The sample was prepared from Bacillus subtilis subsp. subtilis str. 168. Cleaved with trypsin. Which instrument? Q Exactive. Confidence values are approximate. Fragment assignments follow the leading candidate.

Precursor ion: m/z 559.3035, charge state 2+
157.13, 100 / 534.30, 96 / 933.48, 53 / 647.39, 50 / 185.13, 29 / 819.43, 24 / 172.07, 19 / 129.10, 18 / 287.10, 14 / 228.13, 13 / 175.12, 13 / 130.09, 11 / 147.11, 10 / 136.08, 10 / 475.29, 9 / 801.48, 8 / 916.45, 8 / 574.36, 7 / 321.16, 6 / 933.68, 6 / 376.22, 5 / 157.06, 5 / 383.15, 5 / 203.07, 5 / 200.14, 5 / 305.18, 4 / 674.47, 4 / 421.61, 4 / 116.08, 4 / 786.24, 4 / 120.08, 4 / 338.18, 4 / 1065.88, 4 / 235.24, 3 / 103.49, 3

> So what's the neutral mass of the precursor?
1116.592 Da, i.e. (m/z − 1.00728) × 2.

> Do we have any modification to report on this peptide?
No, none.

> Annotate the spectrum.
136.08: imm(Y)
157.13: a2
172.07: internal NG
175.12: y1
185.13: b2
200.14: internal LN-CO
228.13: internal LN
287.10: internal NGD
321.16: y2-NH3
534.30: y4
647.39: y5
819.43: y7
916.45: y8-NH3
933.48: y8

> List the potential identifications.
ALNGDIPVYR (prob. 99%)

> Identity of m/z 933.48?
It is y8 at m/z 933.48: the last 8 residues (NGDIPVYR), charge 1+.

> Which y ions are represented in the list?
y1, y4, y5, y7 and y8.

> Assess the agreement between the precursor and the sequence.
The deviation from the calculated m/z of 559.3037 is -0.3 ppm.

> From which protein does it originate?
PTS system mannose-specific EIIBCA component (manP, O31645), residues 96 to 105.